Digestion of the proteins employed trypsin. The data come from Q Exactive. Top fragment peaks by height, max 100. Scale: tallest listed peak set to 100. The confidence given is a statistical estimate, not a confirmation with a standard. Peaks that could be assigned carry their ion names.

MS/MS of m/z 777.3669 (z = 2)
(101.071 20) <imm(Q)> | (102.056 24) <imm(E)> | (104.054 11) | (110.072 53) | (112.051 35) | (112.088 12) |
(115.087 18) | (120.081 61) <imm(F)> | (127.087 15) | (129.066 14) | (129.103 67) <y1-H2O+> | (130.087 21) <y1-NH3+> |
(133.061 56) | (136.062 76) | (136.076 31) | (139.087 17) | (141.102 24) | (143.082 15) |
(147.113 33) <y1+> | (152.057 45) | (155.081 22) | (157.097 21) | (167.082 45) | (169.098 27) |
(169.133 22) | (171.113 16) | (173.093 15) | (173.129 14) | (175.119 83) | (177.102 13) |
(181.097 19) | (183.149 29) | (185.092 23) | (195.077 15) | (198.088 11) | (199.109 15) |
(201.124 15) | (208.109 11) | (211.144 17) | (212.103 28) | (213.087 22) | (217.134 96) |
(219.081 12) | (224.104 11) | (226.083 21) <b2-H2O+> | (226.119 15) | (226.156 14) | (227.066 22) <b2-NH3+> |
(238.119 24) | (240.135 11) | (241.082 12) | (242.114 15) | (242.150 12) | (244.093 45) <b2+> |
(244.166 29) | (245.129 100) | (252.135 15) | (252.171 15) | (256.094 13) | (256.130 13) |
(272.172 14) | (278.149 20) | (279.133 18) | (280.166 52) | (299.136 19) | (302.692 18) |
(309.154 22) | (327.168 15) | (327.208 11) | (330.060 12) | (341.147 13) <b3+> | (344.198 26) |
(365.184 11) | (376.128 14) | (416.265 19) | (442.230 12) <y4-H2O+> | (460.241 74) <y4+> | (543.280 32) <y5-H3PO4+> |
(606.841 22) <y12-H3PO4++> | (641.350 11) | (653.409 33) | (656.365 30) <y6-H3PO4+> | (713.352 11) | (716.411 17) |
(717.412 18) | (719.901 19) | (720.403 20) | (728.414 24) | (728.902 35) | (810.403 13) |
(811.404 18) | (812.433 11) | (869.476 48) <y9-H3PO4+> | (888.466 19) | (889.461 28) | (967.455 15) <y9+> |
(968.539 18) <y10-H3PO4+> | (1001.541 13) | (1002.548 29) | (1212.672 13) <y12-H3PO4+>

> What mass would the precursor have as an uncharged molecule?
1552.719 Da, the result of (m/z minus 1.00728) times 2.

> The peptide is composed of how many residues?
The peptide has 14 residues.

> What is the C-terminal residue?
It is lysine (K).

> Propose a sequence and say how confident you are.
DQPFVGGVLT[Phospho]PSEK
P(correct): 99%

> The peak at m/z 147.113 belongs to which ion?
The peak at m/z 147.113 is y1+: the last residue (K), charge 1+.

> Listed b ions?
b2 and b3.

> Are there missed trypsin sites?
No missed cleavages.